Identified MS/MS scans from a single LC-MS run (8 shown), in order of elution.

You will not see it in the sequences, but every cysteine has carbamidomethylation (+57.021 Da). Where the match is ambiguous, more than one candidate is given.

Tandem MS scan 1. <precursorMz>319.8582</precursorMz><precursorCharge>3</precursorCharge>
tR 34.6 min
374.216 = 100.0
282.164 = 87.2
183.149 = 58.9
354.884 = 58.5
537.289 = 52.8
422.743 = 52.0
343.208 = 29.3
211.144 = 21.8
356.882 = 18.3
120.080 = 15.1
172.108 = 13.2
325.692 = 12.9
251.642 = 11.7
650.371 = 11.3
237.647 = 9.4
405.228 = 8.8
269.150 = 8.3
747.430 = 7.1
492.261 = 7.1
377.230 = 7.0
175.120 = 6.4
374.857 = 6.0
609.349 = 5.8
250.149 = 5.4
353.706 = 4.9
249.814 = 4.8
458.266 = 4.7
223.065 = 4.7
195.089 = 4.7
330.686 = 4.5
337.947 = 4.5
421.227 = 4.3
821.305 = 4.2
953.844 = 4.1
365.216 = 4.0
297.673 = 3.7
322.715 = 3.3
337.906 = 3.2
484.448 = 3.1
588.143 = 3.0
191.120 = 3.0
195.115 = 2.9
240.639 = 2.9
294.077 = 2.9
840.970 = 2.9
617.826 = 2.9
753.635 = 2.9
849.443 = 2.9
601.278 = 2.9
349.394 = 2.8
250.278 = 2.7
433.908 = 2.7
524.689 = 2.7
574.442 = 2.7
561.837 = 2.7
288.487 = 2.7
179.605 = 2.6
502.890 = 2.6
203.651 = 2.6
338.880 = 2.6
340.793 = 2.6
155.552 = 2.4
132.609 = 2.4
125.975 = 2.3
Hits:
1) LPPIGHPAR | confident
PTMs: none | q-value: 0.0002 | From protein: Eukaryotic translation initiation factor 3 subunit B (SPAC25G10.08, Q10425) | Location: 257-265 | Measured neutral mass: 956.553 Da
Fragment ions: 172.108 is y3^2, 175.120 is y1, 183.149 is a2, 195.089 is int(GH), 211.144 is b2, 240.639 is y4^2, 249.814 is y7^3, 269.150 is y5^2, 282.164 is y8^3, 325.692 is y6^2, 343.208 is y3, 365.216 is int(PPIG), 374.216 is y7^2, 405.228 is int(PIGH), 422.743 is y8^2, 537.289 is y5, 650.371 is y6, 747.430 is y7

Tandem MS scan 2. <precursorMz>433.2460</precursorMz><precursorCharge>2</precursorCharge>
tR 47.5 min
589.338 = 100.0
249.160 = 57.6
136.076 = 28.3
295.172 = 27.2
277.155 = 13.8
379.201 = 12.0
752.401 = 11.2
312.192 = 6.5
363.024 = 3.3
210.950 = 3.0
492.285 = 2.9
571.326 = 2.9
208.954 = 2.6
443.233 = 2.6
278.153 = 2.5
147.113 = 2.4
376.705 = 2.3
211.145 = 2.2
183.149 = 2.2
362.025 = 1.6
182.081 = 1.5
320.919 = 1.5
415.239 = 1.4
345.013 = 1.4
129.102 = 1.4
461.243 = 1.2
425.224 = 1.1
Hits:
1) IYPITMK | confident
PTMs: none | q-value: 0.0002 | From protein: Pre-mRNA-splicing factor prp12 (prp12, Q9UTT2) | Location: 719-725 | Measured neutral mass: 864.477 Da
Fragment ions: 129.102 is y1-H2O, 136.076 is Imm-Y, 147.113 is y1, 183.149 is int(PI-CO), 211.145 is int(PI), 249.160 is a2, 277.155 is b2, 278.153 is y2, 295.172 is y5^2, 312.192 is int(PIT), 376.705 is y6^2, 379.201 is y3, 443.233 is int(PITM), 492.285 is y4, 571.326 is y5-H2O, 589.338 is y5, 752.401 is y6

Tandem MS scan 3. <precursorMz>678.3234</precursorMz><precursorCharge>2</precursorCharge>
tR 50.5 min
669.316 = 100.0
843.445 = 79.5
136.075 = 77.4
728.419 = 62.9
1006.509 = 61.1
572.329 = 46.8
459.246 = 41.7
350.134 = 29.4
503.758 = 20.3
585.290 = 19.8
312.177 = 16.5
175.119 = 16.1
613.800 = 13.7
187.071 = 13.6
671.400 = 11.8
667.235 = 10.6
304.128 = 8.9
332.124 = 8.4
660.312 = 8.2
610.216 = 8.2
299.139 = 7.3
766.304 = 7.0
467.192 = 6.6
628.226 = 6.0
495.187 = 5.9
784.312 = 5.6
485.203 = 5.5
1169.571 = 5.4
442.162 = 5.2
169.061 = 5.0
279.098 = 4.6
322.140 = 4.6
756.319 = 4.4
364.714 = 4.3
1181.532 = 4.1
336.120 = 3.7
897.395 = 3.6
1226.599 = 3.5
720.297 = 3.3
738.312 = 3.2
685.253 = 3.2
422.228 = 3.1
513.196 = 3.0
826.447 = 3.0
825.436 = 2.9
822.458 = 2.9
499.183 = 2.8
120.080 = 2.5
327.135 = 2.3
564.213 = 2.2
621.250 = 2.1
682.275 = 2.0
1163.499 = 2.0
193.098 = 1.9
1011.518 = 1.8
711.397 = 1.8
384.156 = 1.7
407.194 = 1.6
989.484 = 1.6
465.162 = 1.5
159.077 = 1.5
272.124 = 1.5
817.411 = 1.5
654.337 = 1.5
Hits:
1) EGYYDGVIFHR | confident
PTMs: none | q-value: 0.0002 | From protein: Peptidyl-prolyl cis-trans isomerase ppi1 (ppi1, P87051) | Location: 35-45 | Measured neutral mass: 1354.632 Da
Fragment ions: 120.080 is Imm-F, 136.075 is Imm-Y, 159.077 is a2, 169.061 is b2-H2O, 175.119 is y1, 187.071 is b2, 272.124 is int(DGV), 279.098 is int(YD), 299.139 is int(YY-CO), 312.177 is y2, 322.140 is a3, 327.135 is int(YY), 332.124 is b3-H2O, 336.120 is int(YDG), 350.134 is b3, 364.714 is y6^2, 384.156 is int(GYY), 422.228 is y7^2, 442.162 is int(YYD), 459.246 is y3, 485.203 is a4, 495.187 is b4-H2O, 499.183 is int(GYYD), 503.758 is y8^2, 513.196 is b4, 572.329 is y4, 585.290 is y9^2, 610.216 is b5-H2O, 613.800 is y10^2, 628.226 is b5, 667.235 is b6-H2O, 669.316 is precursor-H2O^2, 671.400 is y5, 711.397 is y6-NH3, 728.419 is y6, 756.319 is a7, 766.304 is b7-H2O, 784.312 is b7, 825.436 is y7-H2O, 843.445 is y7, 897.395 is b8, 989.484 is y8-NH3, 1006.509 is y8, 1169.571 is y9, 1181.532 is b10, 1226.599 is y10

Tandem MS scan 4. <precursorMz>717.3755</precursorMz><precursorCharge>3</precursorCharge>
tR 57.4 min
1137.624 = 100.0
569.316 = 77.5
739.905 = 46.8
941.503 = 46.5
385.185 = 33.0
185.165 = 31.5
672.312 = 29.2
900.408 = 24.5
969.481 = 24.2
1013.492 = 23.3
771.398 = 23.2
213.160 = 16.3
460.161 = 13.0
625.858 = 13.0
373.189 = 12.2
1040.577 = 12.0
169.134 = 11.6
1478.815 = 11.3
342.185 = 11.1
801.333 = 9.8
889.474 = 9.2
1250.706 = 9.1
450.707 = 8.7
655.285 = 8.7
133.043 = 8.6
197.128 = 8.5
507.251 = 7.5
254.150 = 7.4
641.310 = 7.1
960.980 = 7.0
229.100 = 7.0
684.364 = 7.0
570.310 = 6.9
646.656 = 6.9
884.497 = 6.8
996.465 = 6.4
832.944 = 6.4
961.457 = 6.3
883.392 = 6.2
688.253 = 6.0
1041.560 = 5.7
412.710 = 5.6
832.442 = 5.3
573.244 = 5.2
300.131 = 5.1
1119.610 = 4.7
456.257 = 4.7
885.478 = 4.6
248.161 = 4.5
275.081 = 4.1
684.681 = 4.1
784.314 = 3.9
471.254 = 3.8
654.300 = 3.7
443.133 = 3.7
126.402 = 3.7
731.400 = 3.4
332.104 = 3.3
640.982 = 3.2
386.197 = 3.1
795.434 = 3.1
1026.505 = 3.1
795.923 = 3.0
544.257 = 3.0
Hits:
1) VLCNGQPMLPVGLSDIAHTK | confident
PTMs: only the fixed ones | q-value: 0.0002 | From protein: Casein kinase II subunit beta (ckb1, P40232) | Location: 116-135 | Measured neutral mass: 2149.105 Da
Fragment ions: 133.043 is Imm-C(cam), 169.134 is int(PV-CO), 185.165 is a2, 197.128 is int(PV), 213.160 is b2, 229.100 is int(PM), 248.161 is y2, 254.150 is int(PVG), 275.081 is int(CN), 300.131 is int(NGQ), 332.104 is int(CNG), 342.185 is int(PML), 373.189 is b3, 386.197 is y7^2, 456.257 is y4, 460.161 is int(CNGQ), 471.254 is y9^2, 544.257 is b5, 569.316 is y11^2, 625.858 is y12^2, 646.656 is y18^3, 654.300 is b6-H2O, 655.285 is b6-NH3, 672.312 is b6, 684.364 is y6, 731.400 is y14-NH3^2, 739.905 is y14^2, 771.398 is y7, 832.442 is y16^2, 832.944 is y16^2 isotope, 883.392 is b8-NH3, 889.474 is y17^2, 900.408 is b8, 941.503 is y9, 960.980 is y18-NH3^2, 969.481 is y18^2, 996.465 is b9-NH3, 1013.492 is b9, 1040.577 is y10, 1119.610 is y11-H2O, 1137.624 is y11, 1250.706 is y12, 1478.815 is y14

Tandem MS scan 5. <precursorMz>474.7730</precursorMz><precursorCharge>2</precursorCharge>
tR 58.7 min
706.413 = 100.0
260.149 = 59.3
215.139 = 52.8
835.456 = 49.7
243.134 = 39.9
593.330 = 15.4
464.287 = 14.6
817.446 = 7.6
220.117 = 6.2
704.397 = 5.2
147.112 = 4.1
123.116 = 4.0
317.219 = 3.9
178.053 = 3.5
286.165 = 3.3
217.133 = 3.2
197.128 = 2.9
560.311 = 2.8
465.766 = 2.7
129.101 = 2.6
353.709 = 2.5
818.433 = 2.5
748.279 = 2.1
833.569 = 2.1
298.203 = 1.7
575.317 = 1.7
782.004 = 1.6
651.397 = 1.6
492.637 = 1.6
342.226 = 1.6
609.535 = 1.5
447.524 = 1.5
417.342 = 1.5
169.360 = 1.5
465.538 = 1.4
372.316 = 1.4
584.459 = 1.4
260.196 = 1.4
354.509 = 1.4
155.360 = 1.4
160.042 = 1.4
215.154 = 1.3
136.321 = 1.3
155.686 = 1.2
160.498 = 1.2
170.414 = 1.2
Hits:
1) LELEFGLK | confident
PTMs: none | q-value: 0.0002 | From protein: Pre-mRNA-splicing factor cwf2 (cwf2, P87126) | Location: 297-304 | Measured neutral mass: 947.531 Da
Fragment ions: 129.101 is y1-H2O, 147.112 is y1, 215.139 is a2, 243.134 is b2, 260.196 is y2, 317.219 is y3, 353.709 is y6^2, 464.287 is y4, 465.766 is precursor-H2O^2, 575.317 is y5-H2O, 593.330 is y5, 706.413 is y6, 817.446 is y7-H2O, 818.433 is y7-NH3, 835.456 is y7

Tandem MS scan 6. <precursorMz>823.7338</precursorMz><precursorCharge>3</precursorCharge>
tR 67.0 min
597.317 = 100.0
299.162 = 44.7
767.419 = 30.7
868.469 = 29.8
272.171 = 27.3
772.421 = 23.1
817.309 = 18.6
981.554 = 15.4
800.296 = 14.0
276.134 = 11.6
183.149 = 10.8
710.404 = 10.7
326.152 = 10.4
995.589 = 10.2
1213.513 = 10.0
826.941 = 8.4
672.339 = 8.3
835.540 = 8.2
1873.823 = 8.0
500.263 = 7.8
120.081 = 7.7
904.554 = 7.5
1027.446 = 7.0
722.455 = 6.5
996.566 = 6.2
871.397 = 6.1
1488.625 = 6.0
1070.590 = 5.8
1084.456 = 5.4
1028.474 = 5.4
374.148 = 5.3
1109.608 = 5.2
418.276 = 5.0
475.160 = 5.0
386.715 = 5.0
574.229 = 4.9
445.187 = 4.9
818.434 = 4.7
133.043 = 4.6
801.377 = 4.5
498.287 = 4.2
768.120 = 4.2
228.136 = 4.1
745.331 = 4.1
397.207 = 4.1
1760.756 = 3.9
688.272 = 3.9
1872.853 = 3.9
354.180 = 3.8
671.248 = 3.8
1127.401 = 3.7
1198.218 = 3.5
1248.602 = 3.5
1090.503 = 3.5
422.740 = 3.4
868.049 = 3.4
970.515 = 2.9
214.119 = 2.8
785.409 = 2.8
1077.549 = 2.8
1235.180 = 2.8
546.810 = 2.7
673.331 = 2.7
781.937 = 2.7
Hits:
1) VNCAENEPLGEFQLTGIPPMPR | confident
PTMs: only the fixed ones | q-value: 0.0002 | From protein: Ribosome-associated molecular chaperone sks2 (sks2, Q10284) | Location: 451-472 | Measured neutral mass: 2468.180 Da
Fragment ions: 120.081 is Imm-F, 133.043 is Imm-C(cam), 214.119 is b2, 272.171 is y2, 276.134 is int(FQ), 299.162 is y5^2, 326.152 is int(PPM), 374.148 is b3, 397.207 is int(EPLG), 445.187 is b4, 475.160 is int(NCAE), 500.263 is y4, 574.229 is b5, 597.317 is y5, 671.248 is b6-NH3, 688.272 is b6, 710.404 is y6, 767.419 is y7, 800.296 is b7-NH3, 817.309 is b7, 818.434 is y15-NH3^2, 826.941 is y15^2, 868.469 is y8, 981.554 is y9, 1027.446 is b9, 1084.456 is b10, 1109.608 is y10, 1213.513 is b11, 1488.625 is b13, 1872.853 is b17

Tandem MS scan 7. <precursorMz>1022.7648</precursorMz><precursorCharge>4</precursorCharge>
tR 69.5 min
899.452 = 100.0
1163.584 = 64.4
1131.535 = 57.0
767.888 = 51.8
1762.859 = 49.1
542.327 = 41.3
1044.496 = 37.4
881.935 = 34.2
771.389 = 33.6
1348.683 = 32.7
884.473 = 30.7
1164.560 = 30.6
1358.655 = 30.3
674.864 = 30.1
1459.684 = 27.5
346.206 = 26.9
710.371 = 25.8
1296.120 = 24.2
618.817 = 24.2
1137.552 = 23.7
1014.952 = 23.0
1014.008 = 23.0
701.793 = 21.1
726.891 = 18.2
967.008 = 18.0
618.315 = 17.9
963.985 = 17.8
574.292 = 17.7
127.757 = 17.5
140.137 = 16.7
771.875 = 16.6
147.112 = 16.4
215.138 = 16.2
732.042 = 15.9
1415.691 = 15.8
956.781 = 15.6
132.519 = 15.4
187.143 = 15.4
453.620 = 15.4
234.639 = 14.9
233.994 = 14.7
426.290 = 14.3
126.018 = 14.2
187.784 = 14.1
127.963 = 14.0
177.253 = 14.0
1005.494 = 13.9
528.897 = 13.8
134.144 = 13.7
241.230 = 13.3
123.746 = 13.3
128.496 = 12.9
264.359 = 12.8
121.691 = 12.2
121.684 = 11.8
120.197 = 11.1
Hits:
1) TLSLAQNHLQEIADLDPLASCPQLTNLSCIDNPVAQK | probable
PTMs: only the fixed ones | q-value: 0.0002 | From protein: U2 small nuclear ribonucleoprotein A' (lea1, Q9USX8) | Location: 91-127 | Measured neutral mass: 4087.030 Da
Fragment ions: 147.112 is y1, 187.143 is a2, 215.138 is b2, 346.206 is y3, 542.327 is y5, 618.315 is b11^2, 618.817 is b11^2 isotope, 674.864 is b12^2, 710.371 is b13^2, 767.888 is b14^2, 771.389 is y7, 881.935 is b16^2, 884.473 is y8, 899.452 is y16^2, 1014.008 is b19-NH3^2, 1044.496 is y9, 1131.535 is y10, 1137.552 is b21-NH3^2, 1163.584 is y21^2, 1348.683 is b12, 1358.655 is y12, 1459.684 is y13, 1762.859 is b16

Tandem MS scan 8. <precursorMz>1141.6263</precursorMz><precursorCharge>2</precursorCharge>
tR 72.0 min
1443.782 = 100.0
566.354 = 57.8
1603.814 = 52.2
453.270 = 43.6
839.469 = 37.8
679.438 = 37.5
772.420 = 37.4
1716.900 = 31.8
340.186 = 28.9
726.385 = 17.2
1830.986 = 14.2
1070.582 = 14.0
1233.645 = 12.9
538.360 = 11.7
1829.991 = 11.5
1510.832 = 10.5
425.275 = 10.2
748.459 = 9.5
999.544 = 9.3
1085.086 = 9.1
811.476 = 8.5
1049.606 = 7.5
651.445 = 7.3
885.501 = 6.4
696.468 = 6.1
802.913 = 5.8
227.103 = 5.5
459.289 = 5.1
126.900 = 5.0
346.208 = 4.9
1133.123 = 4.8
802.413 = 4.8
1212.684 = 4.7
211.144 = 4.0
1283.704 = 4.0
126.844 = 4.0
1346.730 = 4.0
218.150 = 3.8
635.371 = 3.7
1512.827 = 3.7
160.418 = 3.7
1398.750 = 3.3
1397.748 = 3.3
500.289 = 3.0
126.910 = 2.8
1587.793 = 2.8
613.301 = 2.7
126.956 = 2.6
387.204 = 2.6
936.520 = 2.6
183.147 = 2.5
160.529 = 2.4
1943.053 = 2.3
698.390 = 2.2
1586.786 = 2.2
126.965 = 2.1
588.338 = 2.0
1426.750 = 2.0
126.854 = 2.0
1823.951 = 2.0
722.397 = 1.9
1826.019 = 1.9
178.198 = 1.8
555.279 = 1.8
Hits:
1) IPEIILCPIYANLPSELQAK | confident
PTMs: only the fixed ones | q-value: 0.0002 | From protein: Pre-mRNA-splicing factor ATP-dependent RNA helicase-like protein cdc28 (cdc28, Q10752) | Location: 658-677 | Measured neutral mass: 2281.238 Da
Fragment ions: 183.147 is a2, 211.144 is b2, 218.150 is y2, 227.103 is int(PE), 340.186 is b3, 346.208 is y3, 387.204 is int(ILC), 425.275 is a4, 453.270 is b4, 459.289 is y4, 500.289 is int(IILC), 538.360 is a5, 555.279 is int(PSELQ), 566.354 is b5, 588.338 is y5, 651.445 is a6, 679.438 is b6, 722.397 is y13^2, 726.385 is int(PEIILC), 772.420 is y7, 802.413 is y14^2, 802.913 is y14^2 isotope, 811.476 is a7, 839.469 is b7, 885.501 is y8, 936.520 is b8, 999.544 is y9, 1049.606 is b9, 1070.582 is y10, 1085.086 is y19^2, 1133.123 is precursor-NH3^2, 1233.645 is y11, 1283.704 is b11, 1346.730 is y12, 1397.748 is b12, 1398.750 is b12 isotope, 1426.750 is y13-NH3, 1443.782 is y13, 1510.832 is b13, 1586.786 is y14-NH3, 1587.793 is y14-NH3 isotope, 1603.814 is y14, 1716.900 is y15, 1823.951 is b16, 1829.991 is y16, 1830.986 is y16 isotope, 1943.053 is y17

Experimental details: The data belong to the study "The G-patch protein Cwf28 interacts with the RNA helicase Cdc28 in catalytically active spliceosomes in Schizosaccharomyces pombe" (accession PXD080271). In terms of species, the sample is from Schizosaccharomyces pombe. The sample: strain: h- cwf28-TAP::KanMX4; genotype: Cwf28 C-terminally TAP-tagged; material: tandem affinity purification eluate from cells; treatment: bait: Cwf28-TAP; medium: YE + 5S, 32 °C; extract: tandem affinity purification, tryptic digest. Peptides were generated by digestion with trypsin. MS instrument: LTQ Orbitrap Elite | fragmentation: HCD.